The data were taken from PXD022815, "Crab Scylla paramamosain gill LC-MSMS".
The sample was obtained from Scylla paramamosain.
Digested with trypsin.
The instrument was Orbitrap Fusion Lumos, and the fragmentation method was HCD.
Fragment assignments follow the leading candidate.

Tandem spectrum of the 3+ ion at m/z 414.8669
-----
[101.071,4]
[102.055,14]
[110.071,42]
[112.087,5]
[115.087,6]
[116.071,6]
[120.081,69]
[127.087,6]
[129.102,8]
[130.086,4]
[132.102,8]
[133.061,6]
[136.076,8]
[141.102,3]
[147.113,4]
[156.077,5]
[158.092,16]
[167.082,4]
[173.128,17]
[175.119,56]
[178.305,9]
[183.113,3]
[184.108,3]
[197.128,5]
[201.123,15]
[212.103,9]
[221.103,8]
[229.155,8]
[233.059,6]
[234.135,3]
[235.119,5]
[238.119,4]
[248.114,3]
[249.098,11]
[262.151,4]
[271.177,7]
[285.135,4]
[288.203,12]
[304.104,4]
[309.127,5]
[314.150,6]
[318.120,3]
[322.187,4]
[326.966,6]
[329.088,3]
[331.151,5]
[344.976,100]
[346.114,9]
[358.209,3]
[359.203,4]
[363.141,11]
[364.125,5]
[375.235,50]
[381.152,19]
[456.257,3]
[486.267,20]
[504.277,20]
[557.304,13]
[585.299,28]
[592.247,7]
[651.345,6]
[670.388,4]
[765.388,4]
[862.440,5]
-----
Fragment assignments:
120.08,imm(F)
175.12,y1
375.24,y3
110.07,imm(H)
486.27,y4-18
504.28,y4
381.15,b3
173.13,int(SL-28)
158.09,y1-17
201.12,int(SL)
102.06,imm(E)
288.20,y2
363.14,b3-18
212.10,int(PN)
271.18,y2-17
592.25,b5
651.35,y5
862.44,y7
112.09,imm(R-17)
235.12,int(HP)
364.13,b3-17
765.39,y6
101.07,imm(Q)
184.11,int(PN-28)
358.21,y3-17
183.11,int(SL-18)
Sequence: DQHPNFESLR
Conf.: 0.99
Other candidates: none found
Calculated mass: 1241.5789 Da
Precursor mass error: -0.0 ppm
Share of listed intensity explained: 56%
Backbone bonds with an ion: 7 of 9
Protein match: Pro-resilin (O3P69_000298, A0AAW0UWU3)
Location: 99-108
Observed mass: 1241.579 Da
Peptide ends: one end was not made by the enzyme
Order not shown by the fragments: D1-H3